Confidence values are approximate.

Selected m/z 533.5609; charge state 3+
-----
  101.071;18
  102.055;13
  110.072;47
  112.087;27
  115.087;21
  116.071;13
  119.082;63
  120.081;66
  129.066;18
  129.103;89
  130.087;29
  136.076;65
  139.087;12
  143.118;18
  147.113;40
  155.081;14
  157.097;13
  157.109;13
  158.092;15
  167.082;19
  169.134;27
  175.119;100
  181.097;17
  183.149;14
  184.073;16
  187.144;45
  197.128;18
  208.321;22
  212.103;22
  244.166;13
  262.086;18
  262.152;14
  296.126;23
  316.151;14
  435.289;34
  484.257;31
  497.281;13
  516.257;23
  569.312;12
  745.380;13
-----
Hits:
* TC(cam)YQC(cam)SETGHISR - highly likely, 90%
Calculated monoisotopic mass: 1597.6613 Da | Share of listed intensity explained: 31% | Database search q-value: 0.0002 | Protein: Zinc knuckle domain-containing protein (NCU05800, V5ILT0) | Residues: 175-187
Labelled peaks: y_1 175.119 | y_2 262.152 | y_5 569.312 | b_2 262.086 | y_1-H2O 157.109 | y_1-NH3 158.092 | imm(Q) 101.071 | imm(E) 102.055 | imm(H) 110.072 | imm(R-NH3) 112.087 | imm(Y) 136.076

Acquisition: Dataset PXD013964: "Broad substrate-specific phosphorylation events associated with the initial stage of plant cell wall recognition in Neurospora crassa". Sample organism: Neurospora crassa. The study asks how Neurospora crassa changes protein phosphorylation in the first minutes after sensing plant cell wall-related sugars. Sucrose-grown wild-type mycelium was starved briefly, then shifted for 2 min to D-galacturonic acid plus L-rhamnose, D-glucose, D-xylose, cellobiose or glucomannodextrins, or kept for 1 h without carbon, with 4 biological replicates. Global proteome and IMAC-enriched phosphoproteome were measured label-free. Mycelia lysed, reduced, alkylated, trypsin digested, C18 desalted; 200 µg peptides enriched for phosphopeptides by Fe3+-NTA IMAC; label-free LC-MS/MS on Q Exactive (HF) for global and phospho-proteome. The proteins underwent trypsin digestion.